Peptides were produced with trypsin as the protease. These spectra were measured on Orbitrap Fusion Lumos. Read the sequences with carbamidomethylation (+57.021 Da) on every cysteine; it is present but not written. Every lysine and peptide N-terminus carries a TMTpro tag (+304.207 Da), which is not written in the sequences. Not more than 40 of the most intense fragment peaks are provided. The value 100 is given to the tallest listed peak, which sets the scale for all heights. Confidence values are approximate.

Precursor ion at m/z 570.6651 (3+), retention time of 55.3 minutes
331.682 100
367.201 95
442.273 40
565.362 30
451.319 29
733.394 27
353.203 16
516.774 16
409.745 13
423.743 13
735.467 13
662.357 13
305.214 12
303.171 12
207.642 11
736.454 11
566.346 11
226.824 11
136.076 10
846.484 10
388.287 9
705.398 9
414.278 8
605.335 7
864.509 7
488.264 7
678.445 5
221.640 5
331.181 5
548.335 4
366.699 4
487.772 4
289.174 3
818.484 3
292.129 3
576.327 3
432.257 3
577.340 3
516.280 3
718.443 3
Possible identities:
1. HYGALQ[+0.9840]GLNK (98%)
Formula: C65[13C]14H126N16[15N]4O21; Bond coverage: 9 of 9; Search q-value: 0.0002; Protein: 2,3-bisphosphoglycerate-dependent phosphoglycerate mutase (gpmA, Q6MJP3); Location: 89-98; Taxon: Bdellovibrio bacteriovorus; Observed mass: 1708.973 Da
Explained peaks: y1 = 451.32, y2 = 565.36, y3 = 678.45, y4 = 735.47, y5 = 864.51, b1 = 442.27, b1 2+ = 221.64, b2 = 605.34, b2 2+ = 303.17, b3 = 662.36, b3 2+ = 331.68, b4 = 733.39, b4 2+ = 367.20, b5 = 846.48, b5 2+ = 423.74, b6 2+ = 488.26, b7 2+ = 516.77, y2-NH3 = 548.34, y4-NH3 = 718.44, a1 = 414.28, a2 = 577.34, a4 = 705.40, a5 = 818.48, internal-YGA = 292.13, imm. Y = 136.08, whole tag = 305.21